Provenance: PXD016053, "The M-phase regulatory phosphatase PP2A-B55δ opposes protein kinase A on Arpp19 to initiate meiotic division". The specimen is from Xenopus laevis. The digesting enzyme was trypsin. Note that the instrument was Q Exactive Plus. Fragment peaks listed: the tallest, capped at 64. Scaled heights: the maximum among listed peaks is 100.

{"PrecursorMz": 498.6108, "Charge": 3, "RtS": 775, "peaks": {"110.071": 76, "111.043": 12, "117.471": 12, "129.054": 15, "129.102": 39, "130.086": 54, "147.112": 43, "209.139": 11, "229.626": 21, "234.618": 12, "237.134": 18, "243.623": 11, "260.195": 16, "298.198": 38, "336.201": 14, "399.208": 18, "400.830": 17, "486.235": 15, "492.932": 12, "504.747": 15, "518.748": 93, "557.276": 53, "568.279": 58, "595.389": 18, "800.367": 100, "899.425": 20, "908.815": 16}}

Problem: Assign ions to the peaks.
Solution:
  147.112 y1
  260.195 y2
  595.389 y5
  298.198 y5²⁺
  399.208 b3
  486.235 b4
  243.623 b4²⁺
  557.276 b5
  800.367 b7
  899.425 b8
  518.748 b9²⁺
  568.279 b10²⁺
  129.102 y1-H2O
  130.086 y1-NH3
  234.618 b4-H2O²⁺
  492.932 p-NH3³⁺
  209.139 int. VH-CO
  237.134 int. VH
  336.201 int. VHV
  110.071 imm H

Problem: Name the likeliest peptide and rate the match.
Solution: RQNSAQDVHVVLK [firm, 99%]